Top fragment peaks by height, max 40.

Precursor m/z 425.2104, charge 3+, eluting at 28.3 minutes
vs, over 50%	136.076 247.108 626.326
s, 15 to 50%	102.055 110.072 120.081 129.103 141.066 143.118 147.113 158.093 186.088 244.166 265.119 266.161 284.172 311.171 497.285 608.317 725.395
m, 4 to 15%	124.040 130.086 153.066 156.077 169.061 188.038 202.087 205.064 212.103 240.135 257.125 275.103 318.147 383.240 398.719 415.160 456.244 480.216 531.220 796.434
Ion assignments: 147.11 y1 +K, 284.17 y2 +H, 383.24 y3 +V, 497.29 y4 +N, 626.33 y5 +E, 725.40 y6 +V, 796.43 y7 +A, 398.72 y7++, 129.10 y1-H2O, 130.09 y1-NH3, 266.16 y2-H2O, 608.32 y5-H2O, 275.10 b2-H2O, 531.22 b5-H2O, 102.06 a1, 265.12 a2, 158.09 internal-AN-CO, 186.09 internal-AN, 257.13 internal-ANA, 110.07 immonium H, 136.08 immonium Y
Possible peptides:
1) EYANAVENVHK - 0.99
Modified residues: none
Formula: C55H84N16O19
Calculated mass: 1272.6099 Da
Mass error: -0.4 ppm
Explained intensity: 61%
Bond coverage: 7 of 10
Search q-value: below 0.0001
Source protein: D.melanogaster coding region cloned by GAL4 enhancer trap line (Chchd3, Q24269)
Residues: 139-149
Stretches of unproven order: E1-N4

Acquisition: The sample analysed here came from Drosophila melanogaster. The enzyme used for digestion was trypsin. Fragmentation by HCD; spectra measured on Q Exactive.